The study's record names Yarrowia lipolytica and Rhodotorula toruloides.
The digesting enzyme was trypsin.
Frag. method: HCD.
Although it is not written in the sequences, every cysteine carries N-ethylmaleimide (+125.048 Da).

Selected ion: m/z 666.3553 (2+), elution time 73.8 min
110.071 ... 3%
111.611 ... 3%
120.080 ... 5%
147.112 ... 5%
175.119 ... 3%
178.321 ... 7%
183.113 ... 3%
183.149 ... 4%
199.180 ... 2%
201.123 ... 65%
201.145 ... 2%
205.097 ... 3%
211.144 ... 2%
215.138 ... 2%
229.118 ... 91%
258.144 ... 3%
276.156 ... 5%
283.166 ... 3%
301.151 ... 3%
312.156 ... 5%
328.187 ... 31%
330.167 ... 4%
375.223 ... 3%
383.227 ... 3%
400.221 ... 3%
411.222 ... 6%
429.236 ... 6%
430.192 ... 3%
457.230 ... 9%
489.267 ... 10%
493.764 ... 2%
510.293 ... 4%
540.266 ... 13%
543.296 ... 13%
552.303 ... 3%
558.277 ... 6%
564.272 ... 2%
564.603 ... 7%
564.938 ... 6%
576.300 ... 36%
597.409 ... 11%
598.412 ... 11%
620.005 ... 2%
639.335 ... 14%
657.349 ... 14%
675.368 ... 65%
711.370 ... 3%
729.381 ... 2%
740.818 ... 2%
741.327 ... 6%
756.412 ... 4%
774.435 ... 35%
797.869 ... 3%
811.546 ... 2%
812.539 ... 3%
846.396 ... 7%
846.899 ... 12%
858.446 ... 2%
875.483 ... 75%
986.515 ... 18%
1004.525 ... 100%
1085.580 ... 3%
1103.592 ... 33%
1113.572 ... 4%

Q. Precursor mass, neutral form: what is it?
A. The calculation (m/z − 1.00728) × 2 returns 1330.696 Da.

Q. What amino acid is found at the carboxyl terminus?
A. Residue: lysine (K).

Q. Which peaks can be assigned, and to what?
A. 147.11 [y1], 201.12 [a2], 229.12 [b2], 258.14 [y2-H2O], 276.16 [y2], 301.15 [int. VSN], 312.16 [int. VET-H2O], 328.19 [b3], 330.17 [int. VET], 375.22 [y3], 400.22 [int. VVSN], 429.24 [y8-H2O++], 430.19 [int. SNVQ(deam)], 457.23 [b4], 489.27 [y4], 493.76 [y9-H2O++], 540.27 [b5-H2O], 543.30 [y10-H2O++], 552.30 [y10++], 558.28 [b5], 576.30 [y5], 639.34 [b6-H2O], 657.35 [b6], 675.37 [y6], 756.41 [b7], 774.44 [y7], 875.48 [y8], 986.52 [y9-H2O], 1004.53 [y9], 1085.58 [y10-H2O], 1103.59 [y10]

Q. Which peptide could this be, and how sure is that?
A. DLVETVVSNVQ(deam)K
ID confidence: almost certain, 99%

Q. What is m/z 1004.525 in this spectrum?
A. m/z 1004.525 is assigned as y9, that is, the last 9 residues (ETVVSNVQK), charge 1+.

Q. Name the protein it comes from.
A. ATP synthase subunit 4 (FGENESH: predicted gene_6.276, A0A0K3CEX5, Rhodotorula toruloides), residues 199 to 210; number of other genes with the same peptide: 2.